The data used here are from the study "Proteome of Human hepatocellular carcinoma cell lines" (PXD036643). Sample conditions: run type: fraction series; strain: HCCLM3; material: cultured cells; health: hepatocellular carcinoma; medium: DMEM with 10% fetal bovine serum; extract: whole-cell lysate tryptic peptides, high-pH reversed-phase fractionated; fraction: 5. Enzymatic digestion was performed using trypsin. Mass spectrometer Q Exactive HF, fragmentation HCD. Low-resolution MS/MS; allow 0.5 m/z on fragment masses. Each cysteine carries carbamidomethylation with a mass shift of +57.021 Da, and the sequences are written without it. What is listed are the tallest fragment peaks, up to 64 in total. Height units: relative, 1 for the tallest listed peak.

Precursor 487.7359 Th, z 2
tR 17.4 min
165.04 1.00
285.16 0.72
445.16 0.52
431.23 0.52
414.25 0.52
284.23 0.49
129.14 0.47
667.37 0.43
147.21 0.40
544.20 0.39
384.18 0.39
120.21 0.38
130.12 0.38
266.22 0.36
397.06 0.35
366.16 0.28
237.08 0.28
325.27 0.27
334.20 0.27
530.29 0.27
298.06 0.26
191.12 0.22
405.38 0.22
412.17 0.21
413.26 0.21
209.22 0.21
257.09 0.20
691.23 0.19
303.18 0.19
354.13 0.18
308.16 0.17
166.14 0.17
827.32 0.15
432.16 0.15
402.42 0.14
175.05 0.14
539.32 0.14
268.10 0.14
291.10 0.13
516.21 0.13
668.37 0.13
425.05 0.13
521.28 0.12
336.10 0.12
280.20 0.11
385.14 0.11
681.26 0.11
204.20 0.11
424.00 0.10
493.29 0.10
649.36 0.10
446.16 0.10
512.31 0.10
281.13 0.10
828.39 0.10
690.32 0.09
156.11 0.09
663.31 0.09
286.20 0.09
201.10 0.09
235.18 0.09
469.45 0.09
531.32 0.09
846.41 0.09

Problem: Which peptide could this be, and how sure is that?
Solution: FCHVFHK (confidence 0.99)

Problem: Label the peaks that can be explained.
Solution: 129.14 = y1-H2O, 147.21 = y1, 284.23 = y2, 308.16 = b2, 334.20 = y5²⁺, 414.25 = y6²⁺ or y3-NH3, 431.23 = y3, 432.16 = y3 isotope, 445.16 = b3, 446.16 = b3 isotope, 530.29 = y4, 531.32 = y4 isotope, 544.20 = b4, 667.37 = y5, 668.37 = y5 isotope, 691.23 = b5, 827.32 = y6

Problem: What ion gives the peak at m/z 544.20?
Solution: The signal at m/z 544.20 is annotated b4: the first 4 residues (FCHV), charge 1+.

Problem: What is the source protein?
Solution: Huntingtin-interacting protein 1 (HIP1, O00291), residues 95 to 101.